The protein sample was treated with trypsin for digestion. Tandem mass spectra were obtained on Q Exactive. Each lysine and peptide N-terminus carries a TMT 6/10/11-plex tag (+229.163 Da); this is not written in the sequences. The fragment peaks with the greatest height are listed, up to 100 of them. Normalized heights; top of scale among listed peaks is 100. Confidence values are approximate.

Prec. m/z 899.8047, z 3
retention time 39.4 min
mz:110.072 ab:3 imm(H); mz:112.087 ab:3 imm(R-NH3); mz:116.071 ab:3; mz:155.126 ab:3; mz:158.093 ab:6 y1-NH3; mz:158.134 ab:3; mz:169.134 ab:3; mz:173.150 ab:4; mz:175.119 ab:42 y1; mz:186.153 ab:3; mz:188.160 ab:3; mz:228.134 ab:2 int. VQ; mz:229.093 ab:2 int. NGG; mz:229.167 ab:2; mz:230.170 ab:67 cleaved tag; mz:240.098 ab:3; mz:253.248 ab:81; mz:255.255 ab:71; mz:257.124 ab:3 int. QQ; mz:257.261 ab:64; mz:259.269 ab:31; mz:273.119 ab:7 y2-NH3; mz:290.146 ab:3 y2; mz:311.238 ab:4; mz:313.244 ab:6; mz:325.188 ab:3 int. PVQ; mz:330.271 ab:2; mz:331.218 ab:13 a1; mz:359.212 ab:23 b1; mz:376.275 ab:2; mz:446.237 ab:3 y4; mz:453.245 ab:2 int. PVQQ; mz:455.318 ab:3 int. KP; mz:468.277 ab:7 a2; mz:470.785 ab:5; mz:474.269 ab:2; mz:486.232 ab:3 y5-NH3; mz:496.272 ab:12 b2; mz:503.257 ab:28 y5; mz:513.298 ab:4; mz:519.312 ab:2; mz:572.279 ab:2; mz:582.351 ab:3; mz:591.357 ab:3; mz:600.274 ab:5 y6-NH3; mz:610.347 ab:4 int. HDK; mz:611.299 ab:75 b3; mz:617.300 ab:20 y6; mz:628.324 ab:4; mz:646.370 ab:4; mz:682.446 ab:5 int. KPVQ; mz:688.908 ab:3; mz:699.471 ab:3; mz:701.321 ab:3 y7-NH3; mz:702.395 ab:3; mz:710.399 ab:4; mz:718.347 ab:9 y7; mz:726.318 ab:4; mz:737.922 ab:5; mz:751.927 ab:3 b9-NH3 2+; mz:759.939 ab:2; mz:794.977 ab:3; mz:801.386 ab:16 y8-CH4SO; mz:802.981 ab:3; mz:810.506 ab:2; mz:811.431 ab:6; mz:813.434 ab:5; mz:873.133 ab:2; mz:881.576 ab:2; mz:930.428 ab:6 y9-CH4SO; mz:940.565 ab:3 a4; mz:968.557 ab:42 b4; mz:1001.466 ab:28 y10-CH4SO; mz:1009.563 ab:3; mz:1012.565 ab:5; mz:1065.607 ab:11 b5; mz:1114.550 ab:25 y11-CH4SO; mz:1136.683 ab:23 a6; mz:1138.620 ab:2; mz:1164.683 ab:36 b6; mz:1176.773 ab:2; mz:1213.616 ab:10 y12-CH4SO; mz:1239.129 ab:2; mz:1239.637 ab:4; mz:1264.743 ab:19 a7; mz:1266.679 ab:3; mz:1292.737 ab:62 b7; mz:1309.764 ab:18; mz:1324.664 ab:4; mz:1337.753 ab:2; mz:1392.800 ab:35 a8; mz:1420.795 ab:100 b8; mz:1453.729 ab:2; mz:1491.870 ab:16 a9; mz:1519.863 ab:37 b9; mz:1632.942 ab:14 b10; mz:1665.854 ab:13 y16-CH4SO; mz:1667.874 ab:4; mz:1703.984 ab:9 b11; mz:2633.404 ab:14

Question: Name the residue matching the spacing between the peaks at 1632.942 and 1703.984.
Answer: Gap 71.042: alanine (A), residue mass 71.037.

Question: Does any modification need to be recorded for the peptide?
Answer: Yes. Modification entry: oxidation on M13.

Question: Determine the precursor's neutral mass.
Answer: That works out to 2696.392 Da: (m/z − 1.00728) × 3.

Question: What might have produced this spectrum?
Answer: EHDKPVQQVIAEM(ox)TNGGVDR, 99%

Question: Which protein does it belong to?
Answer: Alcohol dehydrogenase 1 (P12886, Pisum sativum), residues 249 to 268; the same sequence is also encoded elsewhere (other genes: 3).

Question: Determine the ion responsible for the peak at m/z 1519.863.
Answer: The identity of the m/z 1519.863 peak is b9: the first 9 residues (EHDKPVQQV), charge 1+.

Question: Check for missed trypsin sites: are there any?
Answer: There are none.

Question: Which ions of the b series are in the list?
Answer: b1, b2, b3, b4, b5, b6, b7, b8, b9, b10 and b11.